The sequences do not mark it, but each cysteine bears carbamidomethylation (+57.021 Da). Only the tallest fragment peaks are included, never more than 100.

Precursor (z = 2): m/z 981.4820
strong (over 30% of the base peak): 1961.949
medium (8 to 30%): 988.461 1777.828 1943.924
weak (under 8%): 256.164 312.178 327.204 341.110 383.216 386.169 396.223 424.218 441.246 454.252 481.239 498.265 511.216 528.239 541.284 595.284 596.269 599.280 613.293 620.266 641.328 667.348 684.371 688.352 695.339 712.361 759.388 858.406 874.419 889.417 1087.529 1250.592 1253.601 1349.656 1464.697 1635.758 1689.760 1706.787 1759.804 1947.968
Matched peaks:
- b3, 256.16
- y2, 312.18
- b4, 327.20
- y3, 383.22
- NGDV internal, 386.17
- b5-17, 424.22
- b5, 441.25
- y4, 454.25
- b6-17, 481.24
- b6, 498.27
- y5, 541.28
- b7-18, 595.28
- b7-17, 596.27
- b7, 613.29
- a8, 684.37
- y6, 688.35
- b8-17, 695.34
- b8, 712.36
- y7, 759.39
- b9-17, 858.41
- y8, 874.42
- y17^2, 889.42
- y9, 988.46
- y10, 1087.53
- y11, 1250.59
- y12, 1349.66
- y13, 1464.70
- y15, 1635.76
- y16-17, 1689.76
- y16, 1706.79
- y17-18, 1759.80
- y17, 1777.83
- precursor, 1961.95
Proposed peptide: ALAANGDVYVNDAFSAAHR 99%
PTMs: none
Calculated monoisotopic mass: 1960.9391 Da
Neutral mass: 1960.949 Da
Order not fixed by the main ion series: A1-L2, H18-R19

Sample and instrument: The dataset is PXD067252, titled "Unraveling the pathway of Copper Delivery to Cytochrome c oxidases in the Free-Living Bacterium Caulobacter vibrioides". Species sampled: Caulobacter vibrioides NA1000. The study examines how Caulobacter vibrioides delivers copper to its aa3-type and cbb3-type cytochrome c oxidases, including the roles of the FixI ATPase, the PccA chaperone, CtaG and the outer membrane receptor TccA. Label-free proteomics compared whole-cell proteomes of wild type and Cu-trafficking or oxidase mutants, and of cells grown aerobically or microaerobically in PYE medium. Sample details: strain: NA1000; material: whole cells. Peptides were generated by digestion with trypsin. Recorded on timsTOF Pro.